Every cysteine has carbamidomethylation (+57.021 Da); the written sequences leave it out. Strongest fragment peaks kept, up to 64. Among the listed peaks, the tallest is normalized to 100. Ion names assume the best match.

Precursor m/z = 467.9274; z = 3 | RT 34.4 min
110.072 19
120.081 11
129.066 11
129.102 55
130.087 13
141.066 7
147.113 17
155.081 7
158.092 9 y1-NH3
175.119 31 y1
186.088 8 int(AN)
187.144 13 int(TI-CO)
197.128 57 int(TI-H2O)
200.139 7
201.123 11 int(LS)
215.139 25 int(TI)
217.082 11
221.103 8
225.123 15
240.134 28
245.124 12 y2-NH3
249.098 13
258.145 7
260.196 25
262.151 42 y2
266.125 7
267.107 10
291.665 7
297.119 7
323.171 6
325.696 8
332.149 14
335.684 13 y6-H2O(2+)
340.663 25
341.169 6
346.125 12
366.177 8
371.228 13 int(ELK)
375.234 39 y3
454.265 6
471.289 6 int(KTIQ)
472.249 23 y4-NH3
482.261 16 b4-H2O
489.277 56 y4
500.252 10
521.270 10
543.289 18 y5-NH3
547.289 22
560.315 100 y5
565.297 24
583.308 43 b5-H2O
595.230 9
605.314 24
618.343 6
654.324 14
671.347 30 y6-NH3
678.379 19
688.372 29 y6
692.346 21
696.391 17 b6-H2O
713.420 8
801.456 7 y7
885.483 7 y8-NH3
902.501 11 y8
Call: Q(deam)ELKTIQANLSR, fairly confident, 95%
Mods: deamidation on Q1; Formula: C59H104N18O21; Bonds covered: 8 of 11; Source protein: Peroxisomal sarcosine oxidase (PIPOX, Q9P0Z9); Location: 101-112

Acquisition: In terms of species, the sample is from Homo sapiens. The spectra were recorded with HCD fragmentation.